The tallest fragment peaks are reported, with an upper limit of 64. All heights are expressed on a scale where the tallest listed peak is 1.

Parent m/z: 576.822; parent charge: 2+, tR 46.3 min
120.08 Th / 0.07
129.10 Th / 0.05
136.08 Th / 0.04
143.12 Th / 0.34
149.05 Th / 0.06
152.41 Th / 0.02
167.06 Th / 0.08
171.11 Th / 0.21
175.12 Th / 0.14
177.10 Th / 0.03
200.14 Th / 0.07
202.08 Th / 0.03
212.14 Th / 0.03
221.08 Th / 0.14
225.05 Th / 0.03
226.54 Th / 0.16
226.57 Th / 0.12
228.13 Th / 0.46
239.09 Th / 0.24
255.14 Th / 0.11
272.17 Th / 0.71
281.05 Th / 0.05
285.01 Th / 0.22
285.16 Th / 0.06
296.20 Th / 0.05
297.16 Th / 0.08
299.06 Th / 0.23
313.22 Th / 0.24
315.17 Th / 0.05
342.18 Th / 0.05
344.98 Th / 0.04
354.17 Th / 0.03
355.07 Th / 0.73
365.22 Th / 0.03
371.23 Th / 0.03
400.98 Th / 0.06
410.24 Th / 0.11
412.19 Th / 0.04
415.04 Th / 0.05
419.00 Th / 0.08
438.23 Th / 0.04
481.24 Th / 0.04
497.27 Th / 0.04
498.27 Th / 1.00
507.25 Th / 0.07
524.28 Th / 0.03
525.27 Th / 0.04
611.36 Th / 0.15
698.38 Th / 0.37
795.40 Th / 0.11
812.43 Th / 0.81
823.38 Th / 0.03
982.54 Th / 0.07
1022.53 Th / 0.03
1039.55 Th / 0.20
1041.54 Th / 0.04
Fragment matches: a2 (143.12), b2 (171.11), y1 (175.12), a3 (200.14), internal-NS (202.08), b3 (228.13), y2-NH3 (255.14), y2 (272.17), internal-GIN (285.16), internal-INS-H2O (297.16), internal-INS (315.17), internal-GGIN (342.18), b5-NH3 (438.23), y4-NH3 (481.24), y4 (498.27), b6-H2O (524.28), b6-NH3 (525.27), y6 (698.38), y7-NH3 (795.40), y7 (812.43), y9 (982.54), y10-NH3 (1022.53), y10 (1039.55)
Matches:
1. LGGINSIPEPR: 0.99
Matched intensity: 60%; Bond coverage: 8 of 10; Protein match: Argonaute-like protein (FOMPIDRAFT_1023402, S8ECS4); Location: 621-631; Precursor neutral mass: 1151.629 Da; Stretches of unproven order: S6-I7, P8-E9

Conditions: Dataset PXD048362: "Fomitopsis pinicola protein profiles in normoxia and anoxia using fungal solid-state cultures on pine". The analysed material came from Fomitopsis pinicola. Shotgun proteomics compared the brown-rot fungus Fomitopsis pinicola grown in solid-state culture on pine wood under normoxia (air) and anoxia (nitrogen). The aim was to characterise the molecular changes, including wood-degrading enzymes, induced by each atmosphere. The sample was digested using trypsin. Which instrument? Orbitrap Exploris 480.